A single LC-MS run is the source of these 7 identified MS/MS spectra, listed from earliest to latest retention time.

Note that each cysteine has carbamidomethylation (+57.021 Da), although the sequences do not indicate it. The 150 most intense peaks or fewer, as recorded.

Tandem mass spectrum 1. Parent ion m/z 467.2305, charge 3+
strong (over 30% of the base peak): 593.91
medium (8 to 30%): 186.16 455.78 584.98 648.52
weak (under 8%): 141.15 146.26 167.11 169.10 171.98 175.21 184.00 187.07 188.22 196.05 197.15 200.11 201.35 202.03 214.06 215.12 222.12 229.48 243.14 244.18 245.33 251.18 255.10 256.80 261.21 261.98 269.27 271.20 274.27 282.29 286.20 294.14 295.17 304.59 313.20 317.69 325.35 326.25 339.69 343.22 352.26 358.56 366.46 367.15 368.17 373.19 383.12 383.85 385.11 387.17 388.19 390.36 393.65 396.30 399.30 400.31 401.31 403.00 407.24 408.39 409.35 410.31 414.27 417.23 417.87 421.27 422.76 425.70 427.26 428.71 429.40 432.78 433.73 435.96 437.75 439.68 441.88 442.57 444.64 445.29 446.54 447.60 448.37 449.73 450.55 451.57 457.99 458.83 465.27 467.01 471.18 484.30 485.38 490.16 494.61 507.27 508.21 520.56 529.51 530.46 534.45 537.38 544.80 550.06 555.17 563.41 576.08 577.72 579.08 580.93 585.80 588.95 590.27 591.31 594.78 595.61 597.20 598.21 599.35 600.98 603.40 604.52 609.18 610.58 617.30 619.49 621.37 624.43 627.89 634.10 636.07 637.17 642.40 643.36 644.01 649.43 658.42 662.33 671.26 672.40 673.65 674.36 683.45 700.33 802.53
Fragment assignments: 529.51 y8++ | 593.91 y9++ +E | 429.40 y10+++ +V | 214.06 b2 +NV | 455.78 y7-H2O++ | 584.98 y9-H2O++ | 186.16 a2
Candidate sequences:
1) NVEEYMPHRPK [90%]
Calculated monoisotopic mass: 1398.6714 Da; Share of listed intensity explained: 62%; Bonds covered: 3 of 10; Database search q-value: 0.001; Protein match: 50S ribosomal protein L2, putative (Tb05.27M3.500, Q57Z57); Species: Trypanosoma brucei

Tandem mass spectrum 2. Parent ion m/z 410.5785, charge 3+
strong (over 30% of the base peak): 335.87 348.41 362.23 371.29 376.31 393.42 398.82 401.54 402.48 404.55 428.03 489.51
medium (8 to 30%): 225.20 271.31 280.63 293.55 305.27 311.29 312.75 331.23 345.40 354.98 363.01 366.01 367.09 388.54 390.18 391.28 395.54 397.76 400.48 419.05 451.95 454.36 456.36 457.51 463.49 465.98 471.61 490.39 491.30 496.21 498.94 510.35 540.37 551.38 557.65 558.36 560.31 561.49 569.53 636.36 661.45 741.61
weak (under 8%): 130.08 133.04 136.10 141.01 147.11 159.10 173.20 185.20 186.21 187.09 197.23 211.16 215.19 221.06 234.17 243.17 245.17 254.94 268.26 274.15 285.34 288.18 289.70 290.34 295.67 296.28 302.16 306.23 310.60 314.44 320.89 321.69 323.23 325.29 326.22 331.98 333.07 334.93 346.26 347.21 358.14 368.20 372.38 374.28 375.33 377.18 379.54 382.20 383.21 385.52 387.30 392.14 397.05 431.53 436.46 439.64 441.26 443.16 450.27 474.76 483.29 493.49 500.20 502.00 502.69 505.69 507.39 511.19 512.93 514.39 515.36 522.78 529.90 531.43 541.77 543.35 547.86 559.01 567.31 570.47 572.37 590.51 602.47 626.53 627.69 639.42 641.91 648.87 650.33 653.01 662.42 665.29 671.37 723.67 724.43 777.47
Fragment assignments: 305.27 y3 +ASK | 376.31 y4 +A | 489.51 y5 +L | 560.31 y6 +A | 661.45 y7 +T | 331.23 y7++ | 456.36 b4 | 569.53 b5 +L | 335.87 b6++ +T | 741.61 b7 +A | 428.03 b8++ +L | 463.49 b9++ +A | 498.94 b10++ +A | 551.38 b5-H2O | 419.05 b8-H2O++ | 371.29 b7++ or a3 | 377.18 y4 isotope | 490.39 y5 isotope | 570.47 b5 isotope | 662.42 y7 isotope
Candidate sequences:
1) RLEGLTALAASK [99%]
Calculated monoisotopic mass: 1228.7139 Da; Share of listed intensity explained: 26%; Bonds covered: 7 of 11; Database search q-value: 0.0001; Protein match: Uncharacterized protein (Tb05.45E22.690, Q57Z13); Species: Trypanosoma brucei

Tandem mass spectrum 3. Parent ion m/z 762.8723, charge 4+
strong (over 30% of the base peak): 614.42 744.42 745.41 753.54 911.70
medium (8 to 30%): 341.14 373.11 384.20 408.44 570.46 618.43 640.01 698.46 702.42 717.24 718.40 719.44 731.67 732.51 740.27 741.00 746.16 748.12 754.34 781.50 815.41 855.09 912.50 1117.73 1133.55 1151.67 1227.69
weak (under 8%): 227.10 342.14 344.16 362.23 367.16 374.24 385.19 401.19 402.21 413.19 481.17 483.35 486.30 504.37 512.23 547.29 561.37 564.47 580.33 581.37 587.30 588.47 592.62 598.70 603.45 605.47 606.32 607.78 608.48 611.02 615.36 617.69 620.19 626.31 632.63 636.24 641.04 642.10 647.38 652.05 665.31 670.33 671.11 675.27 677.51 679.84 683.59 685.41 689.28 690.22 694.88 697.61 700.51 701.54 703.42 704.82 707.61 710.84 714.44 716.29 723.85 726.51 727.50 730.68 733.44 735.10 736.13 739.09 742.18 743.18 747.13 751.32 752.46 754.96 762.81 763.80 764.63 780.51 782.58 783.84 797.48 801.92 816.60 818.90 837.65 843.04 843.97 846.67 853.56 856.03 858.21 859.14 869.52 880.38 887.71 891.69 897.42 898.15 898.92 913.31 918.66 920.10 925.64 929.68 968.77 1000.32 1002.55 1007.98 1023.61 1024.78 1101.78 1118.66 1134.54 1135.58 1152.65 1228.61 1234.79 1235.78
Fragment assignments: 603.45 y5 | 718.40 y6 +D | 815.41 y7 +P | 408.44 y7++ | 1227.69 y11 | 614.42 y11++ | 744.42 y13++ +M(ox)I | 626.31 b5 | 640.01 b11++ | 781.50 b14++ +PAD | 855.09 b15++ +M(ox) | 570.46 b15+++ | 911.70 b16++ +I | 702.42 b19+++ +PEG | 1117.73 b20++ +E | 719.44 y6 isotope | 816.60 y7 isotope | 1228.61 y11 isotope
Candidate sequences:
1) NREEPARLPTNPADM(ox)IPEGEPDTLNQK [99%]
Calculated monoisotopic mass: 3047.4618 Da; Share of listed intensity explained: 33%; Bonds covered: 9 of 26; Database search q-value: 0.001; Protein match: Methyltransferase (Tb11.02.2710, Q385R2); Species: Trypanosoma brucei

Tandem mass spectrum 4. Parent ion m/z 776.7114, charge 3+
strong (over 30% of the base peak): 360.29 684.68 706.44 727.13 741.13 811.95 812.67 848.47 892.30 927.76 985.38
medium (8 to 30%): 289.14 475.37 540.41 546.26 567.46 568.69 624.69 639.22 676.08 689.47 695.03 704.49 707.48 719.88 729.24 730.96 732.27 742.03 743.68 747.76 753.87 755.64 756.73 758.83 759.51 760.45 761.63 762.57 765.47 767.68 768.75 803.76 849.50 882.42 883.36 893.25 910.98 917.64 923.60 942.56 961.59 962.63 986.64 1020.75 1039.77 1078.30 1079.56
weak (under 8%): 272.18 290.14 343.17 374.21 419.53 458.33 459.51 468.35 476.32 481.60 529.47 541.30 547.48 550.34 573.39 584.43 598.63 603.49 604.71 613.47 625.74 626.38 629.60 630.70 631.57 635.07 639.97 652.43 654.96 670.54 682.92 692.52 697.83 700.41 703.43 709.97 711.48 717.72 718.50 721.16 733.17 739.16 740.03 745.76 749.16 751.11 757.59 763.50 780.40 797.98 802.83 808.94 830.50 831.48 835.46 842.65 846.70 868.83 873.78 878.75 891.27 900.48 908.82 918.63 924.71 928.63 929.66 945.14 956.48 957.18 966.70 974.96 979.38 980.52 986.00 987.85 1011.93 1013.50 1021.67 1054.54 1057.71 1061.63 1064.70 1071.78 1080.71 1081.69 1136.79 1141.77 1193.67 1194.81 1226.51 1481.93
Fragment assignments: 289.14 y2 +NR | 360.29 y3 +A | 475.37 y4 +D | 546.26 y5 +A | 706.44 y6 +C | 848.47 y8 +AA | 961.59 y9 +L | 703.43 y14++ | 986.64 y19++ | 923.60 b8 | 1079.56 b10 +GV | 540.41 b10++ | 1136.79 b11 +G | 684.68 b13++ +CA | 741.13 b14++ +L | 811.95 b16++ +AA | 892.30 b17++ +C | 927.76 b18++ +A | 985.38 b19++ +D | 1020.75 b20++ +A | 458.33 y4-NH3 | 759.51 y7-H2O | 830.50 y8-H2O | 831.48 y8-NH3 | 767.68 b15-H2O++ | 476.32 y4 isotope | 849.50 y8 isotope | 924.71 b8 isotope | 1080.71 b10 isotope
Candidate sequences:
1) ENIRPDVVGVGCALAACADANR [99%]
Calculated monoisotopic mass: 2327.1110 Da; Share of listed intensity explained: 42%; Bonds covered: 11 of 21; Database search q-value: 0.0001; Protein match: Pentacotripeptide-repeat region of PRORP domain-containing protein (Tb08.11J15.790, Q57YK5); Species: Trypanosoma brucei

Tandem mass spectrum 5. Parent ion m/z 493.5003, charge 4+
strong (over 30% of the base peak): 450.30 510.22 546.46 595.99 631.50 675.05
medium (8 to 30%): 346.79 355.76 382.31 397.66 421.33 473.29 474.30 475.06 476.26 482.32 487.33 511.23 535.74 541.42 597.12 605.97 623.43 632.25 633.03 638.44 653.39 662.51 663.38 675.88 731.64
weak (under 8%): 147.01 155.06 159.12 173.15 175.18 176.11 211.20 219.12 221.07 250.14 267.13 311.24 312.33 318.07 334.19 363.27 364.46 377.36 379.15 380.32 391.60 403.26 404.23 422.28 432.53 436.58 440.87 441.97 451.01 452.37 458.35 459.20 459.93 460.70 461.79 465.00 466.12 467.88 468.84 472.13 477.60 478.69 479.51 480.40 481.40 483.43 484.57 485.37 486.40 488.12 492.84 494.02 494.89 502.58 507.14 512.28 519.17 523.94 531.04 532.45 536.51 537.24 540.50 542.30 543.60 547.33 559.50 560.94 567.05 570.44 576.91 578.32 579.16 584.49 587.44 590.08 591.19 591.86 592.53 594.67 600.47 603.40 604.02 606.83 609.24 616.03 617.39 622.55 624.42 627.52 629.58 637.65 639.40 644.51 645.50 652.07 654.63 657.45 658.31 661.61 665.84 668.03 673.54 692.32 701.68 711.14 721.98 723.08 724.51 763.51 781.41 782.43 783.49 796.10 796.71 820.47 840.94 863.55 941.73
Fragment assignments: 546.46 y8++ | 595.99 y9++ +V | 397.66 y9+++ | 631.50 y10++ +A | 421.33 y10+++ | 675.05 y11++ +S | 450.30 y11+++ | 731.64 y12++ +I | 221.07 b2 +YG | 510.22 b5 +AAF | 623.43 b6 +I | 355.76 b7++ +S | 781.41 b8 +A | 382.31 b8-H2O++ | 511.23 b5 isotope | 782.43 b8 isotope
Candidate sequences:
1) YGAAFISAVIDRYEHMK [99%]
Calculated monoisotopic mass: 1969.9720 Da; Share of listed intensity explained: 39%; Bonds covered: 6 of 16; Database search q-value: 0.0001; Protein match: 3-hydroxyacyl-CoA dehydrogenase C-terminal domain-containing protein (Tb10.6k15.1930, Q38AB1); Species: Trypanosoma brucei

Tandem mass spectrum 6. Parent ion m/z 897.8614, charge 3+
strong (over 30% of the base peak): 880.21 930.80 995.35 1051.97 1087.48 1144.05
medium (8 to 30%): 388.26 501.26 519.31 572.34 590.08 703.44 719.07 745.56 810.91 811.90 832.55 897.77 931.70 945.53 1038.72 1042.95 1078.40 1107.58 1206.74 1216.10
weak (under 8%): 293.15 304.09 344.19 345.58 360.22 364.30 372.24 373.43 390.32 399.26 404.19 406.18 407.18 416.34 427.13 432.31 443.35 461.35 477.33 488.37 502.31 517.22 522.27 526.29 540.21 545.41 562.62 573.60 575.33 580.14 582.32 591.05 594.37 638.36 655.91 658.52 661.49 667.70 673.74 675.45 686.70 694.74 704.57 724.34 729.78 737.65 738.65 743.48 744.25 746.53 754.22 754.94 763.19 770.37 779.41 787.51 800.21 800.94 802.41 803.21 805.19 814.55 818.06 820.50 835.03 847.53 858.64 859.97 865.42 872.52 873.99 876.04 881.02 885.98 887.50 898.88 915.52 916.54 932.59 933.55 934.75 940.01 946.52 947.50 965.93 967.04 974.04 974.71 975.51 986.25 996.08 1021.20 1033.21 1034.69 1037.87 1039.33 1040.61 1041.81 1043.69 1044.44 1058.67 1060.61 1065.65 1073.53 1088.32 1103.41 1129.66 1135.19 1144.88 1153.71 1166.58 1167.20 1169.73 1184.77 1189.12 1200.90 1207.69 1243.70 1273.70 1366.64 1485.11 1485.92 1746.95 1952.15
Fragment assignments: 737.65 y7 | 880.21 y16++ | 930.80 y17++ +T | 995.35 y18++ +E | 1051.97 y19++ +L | 1087.48 y20++ +A | 1144.05 y21++ +L | 293.15 b2 +EY | 406.18 b3 +L | 519.31 b4 +L | 590.08 b5 +A | 703.44 b6 +L | 832.55 b7 +E | 933.55 b8 +T | 1042.95 y19-H2O++ | 1078.40 y20-H2O++ | 388.26 b3-H2O | 501.26 b4-H2O | 915.52 b8-H2O | 572.34 b5-H2O or b10++ | 407.18 b3 isotope | 502.31 b4-H2O isotope | 591.05 b5 isotope | 704.57 b6 isotope | 738.65 y7 isotope | 916.54 b8-H2O isotope | 934.75 b8 isotope
Candidate sequences:
1) EYLLALETPLETVLLQKPPVVGLR [90%]
Calculated monoisotopic mass: 2690.5622 Da; Share of listed intensity explained: 55%; Bonds covered: 8 of 23; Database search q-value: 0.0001; Protein match: RNA pseudouridylate synthase protein, putative (Tb09.160.5220, Q38EM9); Species: Trypanosoma brucei

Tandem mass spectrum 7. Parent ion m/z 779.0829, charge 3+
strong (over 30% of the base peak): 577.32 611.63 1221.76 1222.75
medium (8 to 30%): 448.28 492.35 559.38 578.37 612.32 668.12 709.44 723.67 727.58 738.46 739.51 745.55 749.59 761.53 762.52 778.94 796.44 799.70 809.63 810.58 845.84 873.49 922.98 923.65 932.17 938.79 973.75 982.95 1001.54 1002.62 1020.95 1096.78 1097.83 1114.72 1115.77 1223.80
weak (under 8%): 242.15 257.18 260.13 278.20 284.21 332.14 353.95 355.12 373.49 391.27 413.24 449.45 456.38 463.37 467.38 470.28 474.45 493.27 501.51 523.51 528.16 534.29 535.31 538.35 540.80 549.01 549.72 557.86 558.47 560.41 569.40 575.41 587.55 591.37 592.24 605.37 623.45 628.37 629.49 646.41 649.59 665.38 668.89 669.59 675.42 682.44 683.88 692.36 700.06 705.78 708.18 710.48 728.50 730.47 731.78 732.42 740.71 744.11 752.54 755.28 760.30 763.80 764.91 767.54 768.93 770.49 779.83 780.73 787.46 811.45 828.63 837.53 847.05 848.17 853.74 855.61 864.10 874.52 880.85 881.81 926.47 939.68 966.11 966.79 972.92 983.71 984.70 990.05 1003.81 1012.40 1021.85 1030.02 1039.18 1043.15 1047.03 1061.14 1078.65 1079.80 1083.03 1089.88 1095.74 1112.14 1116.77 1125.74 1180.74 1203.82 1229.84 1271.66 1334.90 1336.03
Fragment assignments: 278.20 y2 +MK | 391.27 y3 +L | 492.35 y4 +T | 591.37 y5 +V | 738.46 y6 +F | 809.63 y7 +A | 938.79 y8 +E | 1221.76 y10 +PW | 611.63 y10++ | 1334.90 y11 +L | 668.12 y11++ | 845.84 y14++ +VQQ | 575.41 b6 | 646.41 b7 +A | 745.55 b8 +V | 873.49 b9 +Q | 1001.54 b10 +Q | 1114.72 b11 +L | 799.70 b15++ | 727.58 b8-H2O | 1096.78 b11-H2O | 493.27 y4 isotope | 739.51 y6 isotope | 874.52 b9 isotope | 939.68 y8 isotope | 1002.62 b10 isotope | 1115.77 b11 isotope
Candidate sequences:
1) TASLTTAVQQLPWEAFVTLMK [99%]
Calculated monoisotopic mass: 2334.2294 Da; Share of listed intensity explained: 29%; Bonds covered: 13 of 20; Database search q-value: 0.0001; Protein match: Uncharacterized protein (Tb11.18.0009, Q386U1); Species: Trypanosoma brucei

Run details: The biological material was derived from Trypanosoma brucei brucei TREU927. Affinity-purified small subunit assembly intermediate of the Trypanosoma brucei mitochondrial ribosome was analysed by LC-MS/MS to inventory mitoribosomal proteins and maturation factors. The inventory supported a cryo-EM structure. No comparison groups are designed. Sample conditions: strain: TREU927; material: affinity-purified mitoribosomal small subunit assembly intermediate. The proteins were cleaved with trypsin. Instrument = LTQ Orbitrap Elite. Expect fragment mass errors of up to 0.5 m/z.